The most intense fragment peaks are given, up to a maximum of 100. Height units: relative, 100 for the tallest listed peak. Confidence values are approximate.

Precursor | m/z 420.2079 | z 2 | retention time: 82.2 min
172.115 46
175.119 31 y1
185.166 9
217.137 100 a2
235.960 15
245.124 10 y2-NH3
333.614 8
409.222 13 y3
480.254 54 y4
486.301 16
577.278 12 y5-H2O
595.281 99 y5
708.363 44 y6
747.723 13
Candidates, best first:
#1 MLDAFSR, probability 0.99
Modifications: none; Monoisotopic mass: 838.4007 Da; Share of listed intensity explained: 77%; Bonds covered: 5 of 6; Precursor neutral mass: 838.401 Da

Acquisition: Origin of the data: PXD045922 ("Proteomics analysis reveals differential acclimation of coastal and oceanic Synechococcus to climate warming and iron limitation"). Recorded for this sample: organism: Synechococcus sp; material: cells; medium: Aquil synthetic seawater. The proteins were cleaved with trypsin. Run on Q Exactive.